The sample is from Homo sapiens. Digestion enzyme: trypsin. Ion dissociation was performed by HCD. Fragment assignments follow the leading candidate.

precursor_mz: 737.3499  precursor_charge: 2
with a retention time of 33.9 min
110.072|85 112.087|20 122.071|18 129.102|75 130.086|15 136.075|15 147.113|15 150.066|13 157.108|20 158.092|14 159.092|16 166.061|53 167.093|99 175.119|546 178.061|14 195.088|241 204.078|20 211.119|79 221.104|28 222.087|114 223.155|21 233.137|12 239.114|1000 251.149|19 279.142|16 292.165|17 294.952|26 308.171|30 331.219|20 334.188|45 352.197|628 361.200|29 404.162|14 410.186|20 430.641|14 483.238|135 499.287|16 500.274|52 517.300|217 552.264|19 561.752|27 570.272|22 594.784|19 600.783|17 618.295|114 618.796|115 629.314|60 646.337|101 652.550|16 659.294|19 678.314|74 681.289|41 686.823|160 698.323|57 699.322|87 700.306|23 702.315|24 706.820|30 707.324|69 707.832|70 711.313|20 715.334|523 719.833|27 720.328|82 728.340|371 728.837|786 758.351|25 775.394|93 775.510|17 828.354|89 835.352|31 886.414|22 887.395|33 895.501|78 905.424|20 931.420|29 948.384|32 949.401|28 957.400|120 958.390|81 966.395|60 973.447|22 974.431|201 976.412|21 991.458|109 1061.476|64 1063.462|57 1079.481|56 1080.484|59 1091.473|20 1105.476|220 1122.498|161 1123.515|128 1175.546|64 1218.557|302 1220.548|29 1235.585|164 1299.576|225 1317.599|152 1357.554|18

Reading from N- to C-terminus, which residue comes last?
That is arginine (R).

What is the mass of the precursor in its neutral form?
A neutral mass of 1472.685 Da follows from (m/z − 1.00728) × 2.

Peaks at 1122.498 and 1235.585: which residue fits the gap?
The residue mass of leucine or isoleucine (L/I) is 113.084, which matches the gap of 113.087.

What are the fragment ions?
y1+ +R = 175.12 | y2+ +R = 331.22 | y3+ +W = 517.30 | y4+ +E = 646.34 | y7+ +SEE = 991.46 | y8+ +M = 1122.50 | y8++ = 561.75 | y9+ +L = 1235.59 | y9++ = 618.30 | y10++ +H = 686.82 | b2+ +TH = 239.11 | b3+ +L = 352.20 | b4+ +M = 483.24 | b5+ +S = 570.27 | b7+ +EE = 828.35 | b8+ +E = 957.40 | b10+ +WR = 1299.58 | y1-H2O+ = 157.11 | y1-NH3+ = 158.09 | y3-H2O+ = 499.29 | y3-NH3+ = 500.27 | y4-NH3+ = 629.31 | y5-NH3+ = 758.35 | y6-H2O+ = 886.41 | y6-NH3+ = 887.40 | y7-H2O+ = 973.45 | y7-NH3+ = 974.43 | y8-NH3+ = 1105.48 | y9-NH3+ = 1218.56 | y10-NH3++ = 678.31 | b2-H2O+ = 221.10 | b3-H2O+ = 334.19 | b5-H2O+ = 552.26 | a2+ = 211.12 | precursor-H2O++ = 728.34 | precursor-NH3++ = 728.84 | internal-HL-CO = 223.16 | internal-HL = 251.15 | imm(H) = 110.07 | imm(R-NH3) = 112.09 | imm(W) = 159.09 | y9++ M+1 = 618.80

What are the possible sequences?
THLMSEEEWRR (prob. 99%)

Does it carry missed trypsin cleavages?
1: after R10.